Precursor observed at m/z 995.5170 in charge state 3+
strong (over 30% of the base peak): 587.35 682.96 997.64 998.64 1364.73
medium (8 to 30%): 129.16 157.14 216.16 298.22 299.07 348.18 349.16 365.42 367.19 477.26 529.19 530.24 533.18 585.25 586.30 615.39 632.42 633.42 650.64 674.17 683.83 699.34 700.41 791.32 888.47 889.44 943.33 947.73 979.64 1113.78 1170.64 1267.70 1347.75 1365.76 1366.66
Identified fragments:
1267.70 → y(26)²⁺
1364.73 → y(28)²⁺
129.16 → b(3)²⁺
157.14 → y(1)-H2O
529.19 → y(5)-NH3
632.42 → b(7)-H2O
633.42 → b(7)-NH3
Assignment: QAGPPQATRQASISGPAPPKVSGASPGGQ[+0.9840]QR
Match confidence: very weak
Close rivals: QAGPPQATRQASISGPAPPKVSGASPGGQQ[+0.9840]R, very weak; QAGPPQATRQ[+0.9840]ASISGPAPPKVSGASPGGQQR, very weak
The peaks do not settle the modification site.
Neutral mass: 2983.529 Da

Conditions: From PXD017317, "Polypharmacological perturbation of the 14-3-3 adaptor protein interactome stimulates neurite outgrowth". This one is from Rattus norvegicus. The sample: material: cortical neuron lysate; time: 7 days in vitro; extract: GST-14-3-3 epsilon pull-down. The protease used was trypsin. Data acquired on Orbitrap Fusion. MS2 resolution: low (0.5 m/z tolerance).